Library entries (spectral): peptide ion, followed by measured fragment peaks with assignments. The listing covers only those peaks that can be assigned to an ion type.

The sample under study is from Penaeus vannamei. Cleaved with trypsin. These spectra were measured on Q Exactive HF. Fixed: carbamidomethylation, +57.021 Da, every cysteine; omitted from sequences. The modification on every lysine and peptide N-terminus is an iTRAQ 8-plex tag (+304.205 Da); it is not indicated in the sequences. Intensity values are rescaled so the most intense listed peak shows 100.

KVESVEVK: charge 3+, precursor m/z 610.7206
- 369.258 87.3 (b1^2)
- 418.791 50.1 (b2^2)
- 451.314 100.0 (y1)
- 483.314 76.0 (b3^2)
- 526.830 37.7 (b4^2)
- 550.386 32.4 (y2)
- 576.366 28.7 (b5^2)
- 640.884 95.0 (b6^2)
- 679.425 39.0 (y3)
- 865.527 26.6 (y5)
Probability: 0.99